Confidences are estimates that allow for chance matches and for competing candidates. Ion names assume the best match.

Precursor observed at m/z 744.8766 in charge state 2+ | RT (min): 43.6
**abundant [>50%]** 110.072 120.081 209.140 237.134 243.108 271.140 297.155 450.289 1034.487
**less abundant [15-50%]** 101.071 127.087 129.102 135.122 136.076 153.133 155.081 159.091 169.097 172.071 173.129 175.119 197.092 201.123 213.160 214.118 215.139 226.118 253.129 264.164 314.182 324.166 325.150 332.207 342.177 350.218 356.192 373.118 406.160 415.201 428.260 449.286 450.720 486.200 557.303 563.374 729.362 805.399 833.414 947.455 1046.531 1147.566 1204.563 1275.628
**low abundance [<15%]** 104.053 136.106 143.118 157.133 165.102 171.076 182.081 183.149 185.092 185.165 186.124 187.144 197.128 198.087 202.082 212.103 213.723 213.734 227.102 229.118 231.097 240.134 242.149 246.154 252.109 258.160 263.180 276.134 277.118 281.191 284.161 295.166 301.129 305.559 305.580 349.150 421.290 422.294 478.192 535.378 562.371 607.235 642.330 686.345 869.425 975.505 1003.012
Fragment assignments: y1 = 153.133 | y2 = 281.191 | y3 = 428.260 | y4 = 557.303 | y5 = 686.345 | y6 = 833.414 | y7 = 947.455 | y8 = 1034.487 | y9 = 1147.566 | y11 = 1275.628 | b2 = 214.118 | b3 = 271.140 | b4 = 342.177 | y1-H2O = 135.122 | y1-NH3 = 136.106 | y2-H2O = 263.180 | y2-NH3 = 264.164 | b2-NH3 = 197.092 | b3-H2O = 253.129 | b4-H2O = 324.166 | b4-NH3 = 325.150 | a2 = 186.124 | a4 = 314.182 | internal-GAI = 242.149 | internal-NGA = 243.108 | internal-SNF = 349.150 | internal-NGAI = 356.192 | internal-FEE = 406.160 | internal-SNFE = 478.192 | immonium Q = 101.071 | immonium F = 120.081
Plausible peptides:
  VNGAISNFEEFQK[Label:13C(6)] (99%)
Formula: C60[13C]6H99N17O22 | Calculated monoisotopic mass: 1487.7352 Da | Error: +2.3 ppm | Intensity explained: 39% | Bonds covered: 11 of 12 | Protein: Phosphate-regulating neutral endopeptidase PHEX (Phex, P70669) | Species: Mus musculus | Precursor neutral mass: 1487.739 Da | Order not shown by the fragments: V1-N2

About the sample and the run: The origin of the sample is Mus musculus. Bone/cartilage: DTT/IAA, 4 M GuHCl, trypsin; plasma and cryomilled skin: urea/SDS extraction, methanol/chloroform precipitation, trypsin; C18 SPE. Nano-LC (50 cm EASY-Spray, 60 min gradient) on Orbitrap Fusion Lumos or Q Exactive HF. Recorded for this sample: treatment: pulsed SILAC heavy lysine diet. Protease for the digest: trypsin. Fragmented by HCD.